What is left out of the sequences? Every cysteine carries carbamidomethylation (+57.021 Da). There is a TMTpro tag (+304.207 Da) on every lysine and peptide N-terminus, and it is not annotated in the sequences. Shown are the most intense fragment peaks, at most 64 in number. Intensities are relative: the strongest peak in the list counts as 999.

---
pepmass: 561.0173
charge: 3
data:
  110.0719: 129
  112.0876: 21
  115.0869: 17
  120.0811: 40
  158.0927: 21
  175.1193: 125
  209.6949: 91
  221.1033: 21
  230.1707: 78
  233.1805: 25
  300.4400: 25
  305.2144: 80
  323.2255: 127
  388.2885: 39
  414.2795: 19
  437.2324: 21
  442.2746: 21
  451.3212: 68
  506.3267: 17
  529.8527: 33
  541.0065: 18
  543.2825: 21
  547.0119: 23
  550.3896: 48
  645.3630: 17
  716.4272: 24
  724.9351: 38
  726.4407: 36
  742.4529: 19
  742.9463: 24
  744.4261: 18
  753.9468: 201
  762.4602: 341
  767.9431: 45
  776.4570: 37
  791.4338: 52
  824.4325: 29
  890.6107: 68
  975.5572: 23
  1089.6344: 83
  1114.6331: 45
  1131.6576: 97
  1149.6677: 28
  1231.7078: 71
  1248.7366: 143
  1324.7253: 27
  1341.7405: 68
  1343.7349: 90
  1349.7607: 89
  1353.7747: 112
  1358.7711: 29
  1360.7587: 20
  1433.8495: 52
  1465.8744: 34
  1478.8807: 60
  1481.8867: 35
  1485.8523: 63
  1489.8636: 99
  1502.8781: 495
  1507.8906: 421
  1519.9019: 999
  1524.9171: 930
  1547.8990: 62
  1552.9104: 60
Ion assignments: y1 +K = 451.3212, y2 +V = 550.3896, y5 +ALR = 890.6107, b4 = 791.4338, b6 +AL = 975.5572, b7 +R = 1131.6576, b3-NH3 = 645.3630, b7-NH3 = 1114.6331, immonium R-NH3 = 112.0876, whole tag = 305.2144
Candidate sequences:
#1 SRNEALRVK	90%
Mods: only the fixed ones
Error: +0.5 ppm
Share of listed intensity explained: 8%
Bond coverage: 4 of 8
Observed mass: 1680.030 Da

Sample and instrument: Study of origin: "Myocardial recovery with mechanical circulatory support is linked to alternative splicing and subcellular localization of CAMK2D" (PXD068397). Sampled organism(s): Homo sapiens. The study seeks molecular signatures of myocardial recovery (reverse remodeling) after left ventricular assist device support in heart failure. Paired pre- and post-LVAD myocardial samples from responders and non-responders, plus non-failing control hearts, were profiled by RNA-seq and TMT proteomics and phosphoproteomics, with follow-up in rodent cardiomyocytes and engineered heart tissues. enzyme=trypsin. The mass spectrometer used for acquisition was Q Exactive HF-X. Fragment peaks have been charge-reduced to 1+ wherever their charge could be determined.